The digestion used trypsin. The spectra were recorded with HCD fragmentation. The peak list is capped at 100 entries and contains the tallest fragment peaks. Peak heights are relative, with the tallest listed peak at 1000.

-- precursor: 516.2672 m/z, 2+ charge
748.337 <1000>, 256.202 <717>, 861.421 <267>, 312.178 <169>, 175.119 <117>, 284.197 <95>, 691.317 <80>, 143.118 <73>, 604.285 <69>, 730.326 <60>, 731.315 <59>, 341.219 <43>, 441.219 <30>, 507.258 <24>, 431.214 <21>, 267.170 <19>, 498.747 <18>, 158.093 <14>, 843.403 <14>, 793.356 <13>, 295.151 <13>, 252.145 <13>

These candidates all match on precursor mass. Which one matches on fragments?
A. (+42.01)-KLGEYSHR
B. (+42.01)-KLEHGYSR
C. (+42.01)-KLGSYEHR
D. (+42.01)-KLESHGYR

Answer: C ((+42.01)-KLGSYEHR). Count of matched b and y ions: 8 for A, 5 for B, 10 for C and 5 for D.

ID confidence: firm, 99%
Annotation:
m/z 143.118: a1
m/z 158.093: y1-NH3
m/z 175.119: y1
m/z 256.202: a2
m/z 267.170: b2-NH3
m/z 284.197: b2
m/z 295.151: y2-NH3
m/z 312.178: y2
m/z 341.219: b3
m/z 431.214: y7 2+
m/z 441.219: y3
m/z 507.258: precursor-H2O 2+
m/z 604.285: y4
m/z 691.317: y5
m/z 730.326: y6-H2O
m/z 731.315: y6-NH3
m/z 748.337: y6
m/z 843.403: y7-H2O
m/z 861.421: y7